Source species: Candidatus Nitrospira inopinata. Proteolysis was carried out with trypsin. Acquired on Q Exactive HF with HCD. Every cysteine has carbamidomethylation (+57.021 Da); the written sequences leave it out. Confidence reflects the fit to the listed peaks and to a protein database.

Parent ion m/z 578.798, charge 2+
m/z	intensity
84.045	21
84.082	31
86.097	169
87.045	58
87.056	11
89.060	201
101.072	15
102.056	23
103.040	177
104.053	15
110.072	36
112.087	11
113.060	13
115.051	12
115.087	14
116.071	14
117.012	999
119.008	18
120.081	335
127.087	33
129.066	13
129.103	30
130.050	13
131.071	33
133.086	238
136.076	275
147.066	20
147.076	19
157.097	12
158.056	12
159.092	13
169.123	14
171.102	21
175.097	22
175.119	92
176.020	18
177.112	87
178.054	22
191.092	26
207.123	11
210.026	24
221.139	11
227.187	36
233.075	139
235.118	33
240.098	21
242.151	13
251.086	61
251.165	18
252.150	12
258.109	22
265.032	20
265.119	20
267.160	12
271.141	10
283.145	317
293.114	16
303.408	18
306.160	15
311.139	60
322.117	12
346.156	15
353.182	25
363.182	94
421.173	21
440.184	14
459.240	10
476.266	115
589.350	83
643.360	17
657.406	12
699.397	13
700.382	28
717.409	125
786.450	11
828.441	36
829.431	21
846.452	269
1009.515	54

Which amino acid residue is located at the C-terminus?
Arginine, i.e. R.

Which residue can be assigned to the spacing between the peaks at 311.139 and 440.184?
The gap equals 129.045 and corresponds to glutamate (E), which has a residue mass of 129.043.

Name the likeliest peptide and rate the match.
#1 FYEQLLGMR, 99%

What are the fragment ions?
immonium F 120.08
a2 283.15
immonium Y 136.08
y7 846.45
immonium L/I 86.10
y6 717.41
y4 476.27
y3 363.18
y1 175.12
y5 589.35
b2 311.14
y8 1009.52
y7-H2O 828.44
y6-NH3 700.38
immonium E 102.06
internal EQ 258.11
y7-NH3 829.43
internal EQ-H2O 240.10
internal YEQ 421.17
immonium E-H2O 84.05
internal YE-CO 265.12
internal YE 293.11
y3-NH3 346.16
immonium Q 101.07
immonium M 104.05
y2 306.16
b3 440.18
internal QL 242.15
immonium R-NH3 112.09
y4-NH3 459.24

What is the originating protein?
Putative Glutathione transferase FosA (NITINOP_1652, A0A0S4KQB2), residues 25 to 33.

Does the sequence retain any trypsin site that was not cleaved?
No missed sites.